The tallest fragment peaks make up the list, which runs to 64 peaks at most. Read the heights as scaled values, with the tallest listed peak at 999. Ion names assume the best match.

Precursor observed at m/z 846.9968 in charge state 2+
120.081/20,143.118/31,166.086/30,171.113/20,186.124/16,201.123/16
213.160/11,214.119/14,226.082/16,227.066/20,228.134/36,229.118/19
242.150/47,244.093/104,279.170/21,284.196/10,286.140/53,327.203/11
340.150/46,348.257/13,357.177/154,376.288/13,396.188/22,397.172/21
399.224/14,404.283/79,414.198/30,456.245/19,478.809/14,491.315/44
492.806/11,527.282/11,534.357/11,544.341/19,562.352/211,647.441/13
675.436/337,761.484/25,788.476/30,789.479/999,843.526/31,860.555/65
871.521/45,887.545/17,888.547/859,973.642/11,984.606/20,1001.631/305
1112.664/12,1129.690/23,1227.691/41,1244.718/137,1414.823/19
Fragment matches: 166.086 -> y1 +F, 279.170 -> y2 +L, 404.283 -> b1 +[+304.2071]-V, 491.315 -> b2 +S, 562.352 -> b3 +A, 675.436 -> b4 +L, 789.479 -> b5 +N, 888.547 -> b6 +V, 1001.631 -> b7 +L, 1129.690 -> b8 +Q, 1244.718 -> b9 +D, 1414.823 -> b11 +LG, 544.341 -> b3-H2O, 871.521 -> b6-NH3, 984.606 -> b7-NH3, 1112.664 -> b8-NH3, 1227.691 -> b9-NH3, 376.288 -> a1, 534.357 -> a3, 647.441 -> a4, 761.484 -> a5, 860.555 -> a6, 973.642 -> a7, 143.118 -> int(LG-CO), 171.113 -> int(LG), 186.124 -> int(NV-CO), 201.123 -> int(DL-CO), 213.160 -> int(VL), 214.119 -> int(NV), 228.134 -> int(LN), 229.118 -> int(DL), 242.150 -> int(LQ), 244.093 -> int(QD), 284.196 -> int(LGL), 286.140 -> int(DLG), 327.203 -> int(LNV), 357.177 -> int(LQD), 399.224 -> int(DLGL), 414.198 -> int(QDLG), 456.245 -> int(VLQD), 120.081 -> immonium F
Peptide call: [+304.2071]-VSALNVLQDLGLF (99%)
Modified residues: a TMTpro tag on the N-terminus
Share of listed intensity explained: 94%
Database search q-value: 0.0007
Measured neutral mass: 1691.979 Da
Peptide ends: one end was not made by the enzyme

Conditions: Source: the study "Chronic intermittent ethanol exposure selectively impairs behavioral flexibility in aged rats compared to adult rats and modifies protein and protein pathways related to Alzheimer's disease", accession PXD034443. Organism: Rattus norvegicus. Sample conditions: material: hippocampus; time: young adult (8 weeks old at start); tmt mix: ethanol gavage and water gavage rats; fraction: 19. Peptides were generated by digestion with trypsin. The mass spectrometer was Q Exactive HF.